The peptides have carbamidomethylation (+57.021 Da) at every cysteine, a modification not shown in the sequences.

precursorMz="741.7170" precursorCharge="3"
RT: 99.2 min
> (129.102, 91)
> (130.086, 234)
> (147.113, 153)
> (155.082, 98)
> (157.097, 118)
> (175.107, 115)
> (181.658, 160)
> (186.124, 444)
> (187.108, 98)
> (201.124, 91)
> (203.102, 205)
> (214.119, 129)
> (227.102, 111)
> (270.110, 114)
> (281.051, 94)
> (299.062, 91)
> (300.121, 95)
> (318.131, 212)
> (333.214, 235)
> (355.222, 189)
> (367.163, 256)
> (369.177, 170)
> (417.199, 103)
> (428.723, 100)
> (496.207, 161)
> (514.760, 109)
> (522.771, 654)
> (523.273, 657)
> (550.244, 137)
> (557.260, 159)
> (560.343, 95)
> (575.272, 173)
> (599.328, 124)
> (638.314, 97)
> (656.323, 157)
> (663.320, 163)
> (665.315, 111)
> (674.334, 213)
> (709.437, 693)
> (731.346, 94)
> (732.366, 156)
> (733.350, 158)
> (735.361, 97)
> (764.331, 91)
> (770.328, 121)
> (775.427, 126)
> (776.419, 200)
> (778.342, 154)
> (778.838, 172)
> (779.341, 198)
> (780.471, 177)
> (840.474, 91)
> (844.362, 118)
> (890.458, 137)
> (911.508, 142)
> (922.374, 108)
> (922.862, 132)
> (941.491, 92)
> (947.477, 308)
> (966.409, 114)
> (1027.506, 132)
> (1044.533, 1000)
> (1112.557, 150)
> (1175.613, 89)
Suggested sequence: AVLGIDGSVDGGAAEMAPPNLIR
Certainty: uncertain
Ion assignments: 355.222: y6++ | 709.437: y6 | 780.471: y7 | 911.508: y8 | 1112.557: b13

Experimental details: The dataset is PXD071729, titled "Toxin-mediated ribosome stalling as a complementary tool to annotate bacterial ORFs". The specimen is from Mycobacterium tuberculosis H37Rv. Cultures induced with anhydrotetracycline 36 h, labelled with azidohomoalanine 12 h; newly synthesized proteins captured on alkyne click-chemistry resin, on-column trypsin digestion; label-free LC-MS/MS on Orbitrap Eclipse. Digestion was done with trypsin. The instrument in this experiment was Orbitrap Eclipse.